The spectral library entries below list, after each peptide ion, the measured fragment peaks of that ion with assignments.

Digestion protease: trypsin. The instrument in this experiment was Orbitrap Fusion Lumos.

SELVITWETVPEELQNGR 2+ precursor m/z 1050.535
110.07 23
120.08 5
136.08 7
148.08 6
159.09 4 imm. W
175.12 19 y1
178.21 7
185.16 7 int LV-CO
195.09 4
207.08 5
213.16 6 int LV
217.08 24 b2
242.15 3 int LQ
288.13 3 int TW
312.16 5 b3-H2O
330.16 55 b3
346.18 5 y3
356.15 4 int PEE
364.13 27
382.14 20
401.24 9 a4
402.13 15
423.20 11
429.23 23 b4
441.17 4
455.20 5
469.17 4
473.20 8
493.17 11
511.18 44
512.27 5 y9-H2O 2+
526.19 8
531.29 4
587.32 6 y5
599.28 4
610.25 7
611.27 4
639.27 7
644.37 32
716.37 7 y6
738.83 3
754.29 10
829.38 3
846.43 24
867.39 9
925.43 8 y8-NH3
942.46 100 y8
961.45 7
1018.48 48
1041.52 7 y9
1042.54 8
1046.58 3
1142.58 23 y10
1155.53 15
1155.54 15
1253.61 3 y11-H2O
1271.62 30 y11
1457.70 24 y12
1476.64 7
1558.76 29 y13
1560.74 4
1671.84 5 y14
1672.81 5
1674.76 34
Estimated confidence: 0.99

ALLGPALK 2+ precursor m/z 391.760
115.09 2
127.09 3 int GP-CO
129.10 6 y1-H2O
130.09 3 y1-NH3
141.10 2 int PA-CO
147.11 7 y1
155.08 5 int GP
157.13 100 a2
169.10 11 int PA
171.11 2 int LG
185.13 27 b2
186.12 3
197.13 1
198.12 2
199.18 6 int LL-CO
208.11 2
214.65 3 y4 2+
225.20 1
226.12 22 int GPA
227.18 1 int LL
239.18 1
242.19 3 y2-H2O
253.19 2
260.20 19 y2
268.17 9 int LGP
282.18 8 int PAL
294.18 6
300.19 1
311.21 29
321.19 2
331.23 4 y3
339.20 29 int LGPA
374.24 2
407.27 7
424.29 18 a5
428.29 28 y4
434.28 1 b5-H2O
450.27 1
452.29 10 b5
467.30 3
485.31 54 y5
580.38 2
598.39 65 y6
711.48 3 y7
Estimated confidence: 0.99

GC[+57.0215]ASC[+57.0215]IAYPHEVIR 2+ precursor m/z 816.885
129.10 2
133.04 5 imm. C(cam)
136.08 2 imm. Y
153.07 2
159.08 2 int AS
175.12 10 y1
178.21 2
190.06 3 a2
198.09 11
201.03 4
218.06 17 b2
235.12 5 int PH
246.13 4 int C[+57.0215]I-CO
248.07 5 int SC[+57.0215]
270.14 2
274.12 3 int C[+57.0215]I
287.08 2
288.20 4 y2
289.10 11 b3
301.10 4 int C[+57.0215]AS-H2O
319.11 6 int C[+57.0215]AS
341.18 2
345.16 3 int C[+57.0215]IA
357.16 2
358.12 3 b4-H2O
361.15 4 int SC[+57.0215]I
364.16 3 int PHE
375.14 3
375.72 2
376.13 6 b4
387.27 8 y3
393.15 3
410.11 3
414.19 2
427.14 2
432.19 5 int ASC[+57.0215]I
444.19 2
463.23 5 int PHEV
503.23 2
516.32 4 y4
518.15 3 b5-H2O
536.15 2 b5
576.32 2 int PHEVI
618.32 2
653.37 6 y5
667.80 2
672.84 2 y11 2+
733.40 6 y6-NH3
750.42 100 y6
810.41 2
895.48 2 y7-H2O
913.49 49 y7
948.49 4
949.48 2
967.52 2
984.52 80 y8
1051.44 4
1097.61 31 y9
1257.64 23 y10
1277.65 2
1334.58 6
1344.67 20 y11
1415.71 10 y12
1631.77 20
Estimated confidence: 0.99